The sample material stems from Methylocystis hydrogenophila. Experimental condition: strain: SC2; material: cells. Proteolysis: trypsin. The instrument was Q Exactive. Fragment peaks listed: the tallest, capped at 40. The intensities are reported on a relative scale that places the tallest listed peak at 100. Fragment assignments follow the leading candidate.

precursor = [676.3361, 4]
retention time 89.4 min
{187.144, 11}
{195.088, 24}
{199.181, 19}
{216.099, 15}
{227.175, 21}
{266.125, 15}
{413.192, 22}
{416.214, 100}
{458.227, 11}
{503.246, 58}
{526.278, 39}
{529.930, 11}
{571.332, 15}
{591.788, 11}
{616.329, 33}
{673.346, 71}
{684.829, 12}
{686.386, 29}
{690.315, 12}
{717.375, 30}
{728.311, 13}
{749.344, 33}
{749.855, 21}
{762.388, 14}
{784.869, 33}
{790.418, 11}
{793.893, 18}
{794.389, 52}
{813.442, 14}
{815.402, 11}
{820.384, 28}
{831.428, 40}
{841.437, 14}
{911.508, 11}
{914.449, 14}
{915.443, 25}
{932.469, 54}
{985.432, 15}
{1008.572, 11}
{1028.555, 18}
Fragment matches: 416.214 -> y4, 503.246 -> y5 +S, 616.329 -> y6 +L, 717.375 -> y7 +T, 831.428 -> y8 +N, 932.469 -> y9 +T, 195.088 -> b2 +GH, 266.125 -> b3 +A, 413.192 -> b4 +F, 526.278 -> b5 +I, 673.346 -> b6 +F, 841.437 -> b8 +PA, 915.443 -> y9-NH3, 458.227 -> y9-NH3++, 591.788 -> b13-H2O++, 684.829 -> b14-H2O++, 749.344 -> b15-H2O++, 784.869 -> b16-H2O++, 820.384 -> b17-H2O++, 813.442 -> a8, 216.099 -> int TN
Best candidate: GHAFIFPASGTGGWEAAITNTLSPGDK (very likely)
PTMs: none
Cleavages seen: 12 of 26
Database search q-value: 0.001
Neutral mass: 2701.315 Da
Order taken from the database: G1-H2, P7-A8, S9-I18, P24-K27